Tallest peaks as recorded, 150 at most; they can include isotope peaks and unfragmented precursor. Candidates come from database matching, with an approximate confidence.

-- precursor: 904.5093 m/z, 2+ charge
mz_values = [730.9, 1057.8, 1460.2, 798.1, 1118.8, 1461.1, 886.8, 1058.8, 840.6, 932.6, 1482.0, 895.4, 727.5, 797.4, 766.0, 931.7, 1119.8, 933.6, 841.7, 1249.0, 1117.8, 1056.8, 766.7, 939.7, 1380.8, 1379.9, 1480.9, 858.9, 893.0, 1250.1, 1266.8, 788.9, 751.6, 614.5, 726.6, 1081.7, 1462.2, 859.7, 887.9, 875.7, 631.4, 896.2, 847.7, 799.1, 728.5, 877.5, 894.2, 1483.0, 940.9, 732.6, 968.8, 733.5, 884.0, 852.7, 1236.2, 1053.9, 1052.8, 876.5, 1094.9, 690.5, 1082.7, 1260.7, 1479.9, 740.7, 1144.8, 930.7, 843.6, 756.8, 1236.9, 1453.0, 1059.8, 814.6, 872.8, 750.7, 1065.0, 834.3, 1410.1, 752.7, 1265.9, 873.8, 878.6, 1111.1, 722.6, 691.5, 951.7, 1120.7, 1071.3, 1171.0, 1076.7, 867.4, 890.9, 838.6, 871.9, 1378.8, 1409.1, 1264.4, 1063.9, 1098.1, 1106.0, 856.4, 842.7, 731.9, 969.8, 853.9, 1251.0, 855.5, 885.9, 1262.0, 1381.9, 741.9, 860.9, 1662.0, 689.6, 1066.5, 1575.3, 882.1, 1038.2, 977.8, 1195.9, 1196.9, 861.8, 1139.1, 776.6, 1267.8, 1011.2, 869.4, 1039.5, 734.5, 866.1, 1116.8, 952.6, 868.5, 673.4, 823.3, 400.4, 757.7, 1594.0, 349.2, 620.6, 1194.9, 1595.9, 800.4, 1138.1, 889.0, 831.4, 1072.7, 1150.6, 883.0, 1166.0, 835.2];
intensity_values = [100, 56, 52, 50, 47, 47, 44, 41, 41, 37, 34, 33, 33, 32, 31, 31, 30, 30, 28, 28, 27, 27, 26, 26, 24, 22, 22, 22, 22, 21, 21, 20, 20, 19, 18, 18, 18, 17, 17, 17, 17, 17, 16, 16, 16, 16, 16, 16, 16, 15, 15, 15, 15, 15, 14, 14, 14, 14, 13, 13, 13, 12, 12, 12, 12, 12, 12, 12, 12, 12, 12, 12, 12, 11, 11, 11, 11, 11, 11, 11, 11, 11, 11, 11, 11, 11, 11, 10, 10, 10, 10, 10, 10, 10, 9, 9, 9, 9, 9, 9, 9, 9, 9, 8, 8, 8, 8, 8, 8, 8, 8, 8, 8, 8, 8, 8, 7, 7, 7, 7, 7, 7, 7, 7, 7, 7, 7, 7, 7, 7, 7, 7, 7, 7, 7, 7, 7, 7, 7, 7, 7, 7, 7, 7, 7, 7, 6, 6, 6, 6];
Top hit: NYAPNPVLVIIDVQPR - 0.99
Modifications: none
Elemental formula: C83H134N22O23
Error: +2.7 ppm
Bonds covered: 10 of 15
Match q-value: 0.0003
Precursor neutral mass: 1807.004 Da
Order not fixed by the main ion series: P4-N5, P6-V7, D12-V13, Q14-R16
Assigned peaks:
349.2 b3
400.4 y3
614.5 y5
727.5 y6
730.9 y13^2
766.0 y14^2
840.6 y7
841.7 y7+i
847.7 y15^2
869.4 b8
895.4 p-18^2
939.7 y8
940.9 y8+i
968.8 b9
969.8 b9+i
1052.8 y9
1081.7 b10
1082.7 b10+i
1194.9 b11
1249.0 y11
1250.1 y11+i
1460.2 y13
1461.1 y13+i

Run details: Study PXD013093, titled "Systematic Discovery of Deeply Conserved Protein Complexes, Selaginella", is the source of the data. The biological source of the sample is Selaginella moellendorffii. Recorded for this sample: run type: fraction series; material: green tissue; extract: native protein extract, size exclusion chromatography; fraction: SEC fraction 06. Protein cleavage by trypsin. Mass spectrometer: Orbitrap Fusion Lumos. Fragment tolerance: 0.5 m/z.